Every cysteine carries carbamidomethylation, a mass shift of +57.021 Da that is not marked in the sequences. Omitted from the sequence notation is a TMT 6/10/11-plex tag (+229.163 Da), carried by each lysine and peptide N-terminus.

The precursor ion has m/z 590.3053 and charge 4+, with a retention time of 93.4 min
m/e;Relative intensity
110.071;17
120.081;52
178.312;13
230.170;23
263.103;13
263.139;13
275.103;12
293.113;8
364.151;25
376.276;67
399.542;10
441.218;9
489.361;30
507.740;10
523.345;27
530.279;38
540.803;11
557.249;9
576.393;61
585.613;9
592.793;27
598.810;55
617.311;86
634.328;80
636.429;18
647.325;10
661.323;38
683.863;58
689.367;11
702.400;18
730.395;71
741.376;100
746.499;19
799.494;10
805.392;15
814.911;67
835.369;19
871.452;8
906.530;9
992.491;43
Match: none found

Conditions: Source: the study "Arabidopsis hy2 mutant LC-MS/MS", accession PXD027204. Taxon: Arabidopsis thaliana. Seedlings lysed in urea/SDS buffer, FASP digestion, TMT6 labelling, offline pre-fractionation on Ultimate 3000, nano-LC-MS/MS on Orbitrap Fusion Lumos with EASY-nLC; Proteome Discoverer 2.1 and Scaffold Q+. Sample details: strain: Col-4; material: seedlings; genotype: wild type; medium: half-strength Murashige and Skoog, 1% sucrose, agar; fraction: 5. Enzymatic digestion was performed using trypsin. These are HCD spectra acquired on Orbitrap Fusion Lumos.